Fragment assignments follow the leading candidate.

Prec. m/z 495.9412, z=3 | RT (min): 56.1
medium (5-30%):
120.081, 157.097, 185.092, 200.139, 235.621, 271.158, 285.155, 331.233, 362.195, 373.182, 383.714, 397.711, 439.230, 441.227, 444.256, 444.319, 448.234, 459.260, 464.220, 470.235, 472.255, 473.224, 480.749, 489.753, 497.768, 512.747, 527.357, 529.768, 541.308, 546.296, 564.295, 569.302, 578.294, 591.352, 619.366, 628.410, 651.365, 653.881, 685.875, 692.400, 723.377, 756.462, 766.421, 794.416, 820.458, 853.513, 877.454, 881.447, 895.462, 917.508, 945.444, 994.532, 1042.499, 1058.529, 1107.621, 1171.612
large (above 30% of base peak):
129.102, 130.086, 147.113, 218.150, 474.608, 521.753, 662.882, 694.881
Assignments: y1-H2O 129.10 | y1-NH3 130.09 | y1 147.11 | a2 157.10 | b2 185.09 | y2-H2O 200.14 | y2 218.15 | b4 2+ 235.62 | b5 2+ 285.16 | y3 331.23 | b7 2+ 362.20 | SER internal 373.18 | b8 2+ 397.71 | b9-H2O 2+ 439.23 | y4 444.32 | b9 2+ 448.23 | y9 2+ 459.26 | b4 470.24 | precursor-CH4SO 3+ 474.61 | b10-H2O 2+ 512.75 | b10 2+ 521.75 | y5-CH4SO 527.36 | a5 541.31 | b5 569.30 | b11 2+ 578.29 | y5 591.35 | y12-CH4SO 2+ 619.37 | y12 2+ 651.37 | y13-CH4SO 2+ 662.88 | y13-H2O 2+ 685.88 | y6 692.40 | y13 2+ 694.88 | b7 723.38 | y8-CH4SO 756.46 | a8 766.42 | b8 794.42 | y8 820.46 | y9-CH4SO 853.51 | b9-H2O 877.45 | b9 895.46 | y9 917.51 | b10 1042.50
Candidate: PSERVPGATM(ox)LLAK
How sure: near certain
Molecular formula: C64H112N18O20S
Error: -0.2 ppm
Explained intensity: 83%
Bonds covered: 12 of 13
Source protein: Methylmalonate-semialdehyde/malonate-semialdehyde dehydrogenase [acylating], mitochondrial (ALDH6A1, Q02252)
Position in protein: 210-223
Species: Homo sapiens
Neutral mass: 1484.802 Da
Residues the ladder does not order: E3-R4

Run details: The analysed material came from Homo sapiens. Conditions of this sample: method: Q Exactive, LC-MS/MS. enzyme=trypsin. Acquired with HCD fragmentation.